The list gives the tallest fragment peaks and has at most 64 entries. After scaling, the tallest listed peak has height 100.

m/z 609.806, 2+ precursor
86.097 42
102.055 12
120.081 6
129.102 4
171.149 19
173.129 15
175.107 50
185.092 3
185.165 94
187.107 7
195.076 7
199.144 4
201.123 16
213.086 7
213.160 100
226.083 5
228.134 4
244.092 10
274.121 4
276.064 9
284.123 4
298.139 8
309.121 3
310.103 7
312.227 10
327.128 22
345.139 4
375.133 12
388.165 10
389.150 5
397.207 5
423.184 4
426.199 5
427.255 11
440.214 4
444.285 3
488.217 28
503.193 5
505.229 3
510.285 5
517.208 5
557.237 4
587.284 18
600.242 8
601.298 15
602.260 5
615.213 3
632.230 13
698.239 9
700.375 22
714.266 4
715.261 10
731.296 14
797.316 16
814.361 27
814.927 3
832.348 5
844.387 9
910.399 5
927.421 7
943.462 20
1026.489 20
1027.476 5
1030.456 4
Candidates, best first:
1. VLVDC(cam)LNETVG (near certain)
Elemental formula: C51H87N13O19S; Monoisotopic mass: 1217.5962 Da; Backbone bonds with an ion: 7 of 10; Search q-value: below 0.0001; Source protein: Exoribonuclease phosphorolytic domain-containing protein (SMACR_03807, A0A8S9A7A2); Protein positions: 276-286; Protein's organism: Sordaria macrospora; Neutral mass: 1217.597 Da; Order not shown by the fragments: V1-L2, N7-E8, V10-G11
Fragment matches: 175.107 [y2] | 213.160 [b2] | 312.227 [b3] | 427.255 [b4] | 587.284 [b5] | 700.375 [b6] | 943.462 [b8] | 1026.489 [b9-H2O] | 1027.476 [b9-NH3] | 185.165 [a2] | 601.298 [parent-NH3^2+] | 173.129 [internal-TV-CO] | 201.123 [internal-TV] | 226.083 [internal-NE-H2O] | 228.134 [internal-LN] | 244.092 [internal-NE] | 274.121 [internal-C(cam)L] | 276.064 [internal-DC(cam)] | 327.128 [internal-NET-H2O] | 345.139 [internal-NET] | 375.133 [internal-VDC(cam)] | 388.165 [internal-C(cam)LN] | 389.150 [internal-DC(cam)L] | 488.217 [internal-LVDC(cam)] | 503.193 [internal-DC(cam)LN] | 517.208 [internal-C(cam)LNE] | 86.097 [imm. L/I] | 102.055 [imm. E]

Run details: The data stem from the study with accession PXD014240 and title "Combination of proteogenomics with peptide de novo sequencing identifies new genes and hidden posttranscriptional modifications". The sample is from Sordaria macrospora. Sample details: strain: R19027 (wild type); genotype: wild type; genome: PRJNA391581; material: mycelium; time: 7 days; medium: BMM liquid medium; method: trypsin digestion, pH 8. Protease for the digest: trypsin.